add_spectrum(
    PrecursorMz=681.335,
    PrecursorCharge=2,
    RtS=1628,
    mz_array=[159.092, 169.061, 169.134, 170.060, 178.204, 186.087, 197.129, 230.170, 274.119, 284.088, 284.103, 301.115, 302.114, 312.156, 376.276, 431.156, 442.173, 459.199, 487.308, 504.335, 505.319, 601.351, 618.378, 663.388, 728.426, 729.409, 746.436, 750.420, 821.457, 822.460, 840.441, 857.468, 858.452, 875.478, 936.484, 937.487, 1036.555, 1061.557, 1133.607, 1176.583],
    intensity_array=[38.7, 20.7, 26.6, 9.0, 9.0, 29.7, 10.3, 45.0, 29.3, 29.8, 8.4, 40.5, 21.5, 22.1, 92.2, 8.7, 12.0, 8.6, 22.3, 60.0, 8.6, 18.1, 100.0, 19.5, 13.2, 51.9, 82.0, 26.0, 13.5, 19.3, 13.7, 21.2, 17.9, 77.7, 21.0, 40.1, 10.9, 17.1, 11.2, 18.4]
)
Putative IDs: {"GQDWEQNQK(+229.16)": 0.99}
Calculated mass: 1360.6574 Da; Intensity explained: 75%; Bonds covered: 7 of 8; From protein: Deaminated glutathione amidase (Nit1, Q8VDK1); Location: 129-137; Neutral mass: 1360.655 Da
Labelled peaks: 159.09 (imm. W) | 169.06 (b2-17) | 186.09 (b2) | 230.17 (intact tag) | 274.12 (internal DW-28) | 284.09 (b3-17) | 301.12 (b3) | 302.11 (internal DW) | 376.28 (y1) | 431.16 (internal DWE) | 487.31 (y2-17) | 504.34 (y2) | 601.35 (y3-17) | 618.38 (y3) | 728.43 (y4-18) | 729.41 (y4-17) | 746.44 (y4) | 857.47 (y5-18) | 858.45 (y5-17) | 875.48 (y5) | 1061.56 (y6) | 1176.58 (y7)

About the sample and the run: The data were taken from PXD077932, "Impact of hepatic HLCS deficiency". Sample source (organism): Mus musculus. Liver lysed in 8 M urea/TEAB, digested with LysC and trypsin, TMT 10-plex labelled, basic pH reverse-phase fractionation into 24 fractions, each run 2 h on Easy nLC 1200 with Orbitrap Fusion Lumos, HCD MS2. Recorded for this sample: run type: fraction series; material: liver; genotype: Hlcs floxed; time: 24 h fasted; tmt mix: eGFP-injected control and iCre-injected Hlcs liver knockout; fraction: 16. Protein cleavage by trypsin. Mass spectrometer: Orbitrap Fusion Lumos. Fragmentation method: HCD.